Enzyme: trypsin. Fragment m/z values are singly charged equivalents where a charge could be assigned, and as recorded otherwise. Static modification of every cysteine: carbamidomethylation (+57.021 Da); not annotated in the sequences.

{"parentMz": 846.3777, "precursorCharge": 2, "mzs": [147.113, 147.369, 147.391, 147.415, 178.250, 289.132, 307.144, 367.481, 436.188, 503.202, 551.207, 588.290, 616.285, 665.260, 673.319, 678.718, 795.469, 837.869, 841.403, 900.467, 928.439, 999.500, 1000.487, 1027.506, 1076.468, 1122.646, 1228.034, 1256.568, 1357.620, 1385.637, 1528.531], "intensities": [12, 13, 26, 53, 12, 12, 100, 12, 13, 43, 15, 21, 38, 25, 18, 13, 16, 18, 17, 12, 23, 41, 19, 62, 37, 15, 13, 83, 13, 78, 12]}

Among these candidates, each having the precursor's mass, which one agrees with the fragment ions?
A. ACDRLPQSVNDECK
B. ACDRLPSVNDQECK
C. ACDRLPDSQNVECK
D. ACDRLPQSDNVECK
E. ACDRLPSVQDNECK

A

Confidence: 99%
Assignments:
147.113  y1
307.144  y2
436.188  y3
551.207  y4
665.260  y5
1076.468  y9
673.319  y11^2
503.202  b4
616.285  b5
841.403  b7
928.439  b8
1027.506  b9
1256.568  b11
1385.637  b12
289.132  y2-H2O
588.290  a5
999.500  a9
1357.620  a12
837.869  precursor-NH3^2